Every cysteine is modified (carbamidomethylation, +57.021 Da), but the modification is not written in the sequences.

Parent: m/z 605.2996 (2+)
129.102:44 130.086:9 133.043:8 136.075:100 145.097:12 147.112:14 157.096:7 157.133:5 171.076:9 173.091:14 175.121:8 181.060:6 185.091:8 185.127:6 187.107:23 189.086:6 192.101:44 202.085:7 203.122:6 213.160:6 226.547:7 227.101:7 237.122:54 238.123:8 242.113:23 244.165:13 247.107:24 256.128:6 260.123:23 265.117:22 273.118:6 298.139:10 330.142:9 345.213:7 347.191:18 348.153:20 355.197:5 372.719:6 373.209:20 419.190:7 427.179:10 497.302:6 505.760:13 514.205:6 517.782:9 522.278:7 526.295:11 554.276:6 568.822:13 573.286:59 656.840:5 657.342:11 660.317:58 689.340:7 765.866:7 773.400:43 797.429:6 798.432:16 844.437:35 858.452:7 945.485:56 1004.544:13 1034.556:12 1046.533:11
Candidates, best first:
#1 YTTALSPEAEK: 0.90
Formula: C53H84N12O20; Explained intensity: 63%; Cleavages seen: 8 of 10; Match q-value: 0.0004; Observed mass: 1208.585 Da
Peak annotations: y1-H2O at 129.10, y1-NH3 at 130.09, imm. Y at 136.08, internal TA-CO at 145.10, y1 at 147.11, internal SP-CO at 157.10, internal AL-CO at 157.13, internal TA at 173.09, internal SP at 185.09, internal AL at 185.13, internal PE at 227.10, a2 at 237.12, b2-H2O at 247.11, b2 at 265.12, internal PEA at 298.14, y3 at 347.19, b3-H2O at 348.15, internal TALS at 373.21, b4-H2O at 419.19, internal PEAE at 427.18, y5 at 573.29, y6 at 660.32, y7 at 773.40, y8 at 844.44, y9 at 945.49, y10 at 1046.53

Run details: In terms of species, the sample is from Fervidobacterium pennivorans DSM 9078. Recorded for this sample: strain: DSM 9078; genome: CP003260. The protease here was trypsin. Acquisition was done on Orbitrap Exploris 480.